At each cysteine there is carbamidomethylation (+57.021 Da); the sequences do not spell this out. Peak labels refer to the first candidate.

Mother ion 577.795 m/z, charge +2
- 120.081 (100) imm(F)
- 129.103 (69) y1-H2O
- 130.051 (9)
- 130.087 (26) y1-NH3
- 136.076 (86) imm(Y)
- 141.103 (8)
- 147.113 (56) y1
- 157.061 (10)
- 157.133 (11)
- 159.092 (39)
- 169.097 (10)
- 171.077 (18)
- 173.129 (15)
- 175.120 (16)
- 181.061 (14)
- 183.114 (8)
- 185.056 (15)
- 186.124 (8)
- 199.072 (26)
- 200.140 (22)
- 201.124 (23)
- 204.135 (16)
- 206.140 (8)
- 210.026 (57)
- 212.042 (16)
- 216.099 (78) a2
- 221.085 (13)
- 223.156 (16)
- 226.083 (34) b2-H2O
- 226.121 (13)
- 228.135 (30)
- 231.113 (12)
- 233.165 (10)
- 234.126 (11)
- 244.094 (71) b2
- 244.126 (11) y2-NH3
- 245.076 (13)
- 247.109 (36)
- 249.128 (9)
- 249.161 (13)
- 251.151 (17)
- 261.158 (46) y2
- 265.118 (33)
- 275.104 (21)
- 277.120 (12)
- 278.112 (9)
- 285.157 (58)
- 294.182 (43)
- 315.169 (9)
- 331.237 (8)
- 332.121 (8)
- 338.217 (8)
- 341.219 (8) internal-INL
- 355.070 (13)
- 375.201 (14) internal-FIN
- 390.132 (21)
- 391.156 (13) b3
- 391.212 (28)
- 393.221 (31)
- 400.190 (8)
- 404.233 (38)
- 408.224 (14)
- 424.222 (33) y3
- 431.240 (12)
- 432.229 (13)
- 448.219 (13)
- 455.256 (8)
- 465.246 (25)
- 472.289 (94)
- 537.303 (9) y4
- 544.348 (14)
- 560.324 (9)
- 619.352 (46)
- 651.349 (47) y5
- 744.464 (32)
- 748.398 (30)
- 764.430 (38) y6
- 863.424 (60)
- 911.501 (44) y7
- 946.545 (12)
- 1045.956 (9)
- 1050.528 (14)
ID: NEFINLYNK (prob. 99%)
Modified residues: none | Formula: C53H79N13O16 | Theoretical neutral mass: 1153.5768 Da | Share of listed intensity explained: 38% | Backbone bonds with an ion: 7 of 8 | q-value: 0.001 | Residues whose order the peaks leave open: N1-E2

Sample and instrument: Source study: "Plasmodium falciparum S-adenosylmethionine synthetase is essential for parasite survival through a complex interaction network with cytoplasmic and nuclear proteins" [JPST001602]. Sample details: organism: Plasmodium falciparum; strain: NF54; extract: streptavidin pull-down of biotinylated proteins; method: nanoLC-MS/MS Orbitrap Exploris 480 DDA positive mode. The peptides come from proteins digested with trypsin. Fragmentation method: HCD.